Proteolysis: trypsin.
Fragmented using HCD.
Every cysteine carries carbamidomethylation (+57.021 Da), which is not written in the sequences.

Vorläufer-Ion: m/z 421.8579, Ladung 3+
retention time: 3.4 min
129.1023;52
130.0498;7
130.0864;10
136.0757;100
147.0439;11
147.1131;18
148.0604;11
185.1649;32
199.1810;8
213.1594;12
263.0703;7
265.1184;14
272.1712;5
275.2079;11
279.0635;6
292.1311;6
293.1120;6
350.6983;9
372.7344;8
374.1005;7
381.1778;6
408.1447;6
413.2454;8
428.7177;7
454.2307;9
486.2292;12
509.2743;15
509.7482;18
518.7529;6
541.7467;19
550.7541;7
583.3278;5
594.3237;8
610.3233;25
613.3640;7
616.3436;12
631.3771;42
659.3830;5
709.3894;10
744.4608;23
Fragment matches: 147.1131 -> y1+ +K; 275.2079 -> y2+ +K; 509.2743 -> y4+ +AM[Dioxidation]; 610.3233 -> y5+ +T; 709.3894 -> y6+ +V; 428.7177 -> y7++ +M[Oxidation]; 486.2292 -> y8++ +D; 550.7541 -> y9++ +E; 293.1120 -> b2+ +YE; 408.1447 -> b3+ +D; 129.1023 -> y1-H2O+; 130.0864 -> y1-NH3+; 454.2307 -> y8-CH4SO++; 518.7529 -> y9-CH4SO++; 541.7467 -> y9-H2O++; 265.1184 -> a2+; 263.0703 -> int. DM[Oxidation]; 292.1311 -> int. M[Dioxidation]K; 136.0757 -> Imm-Y
Possible peptides: {"YEDM[Oxidation]VTAM[Dioxidation]KK": 0.85}
Modifications: oxidation on M4 and dioxidation on M8
Chemical formula: C52H86N12O20S2
Calculated monoisotopic mass: 1262.5523 Da
Precursor mass error: -0.3 ppm
Share of listed intensity explained: 58%
Backbone bonds with an ion: 8 of 9
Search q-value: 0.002
Precursor neutral mass: 1262.552 Da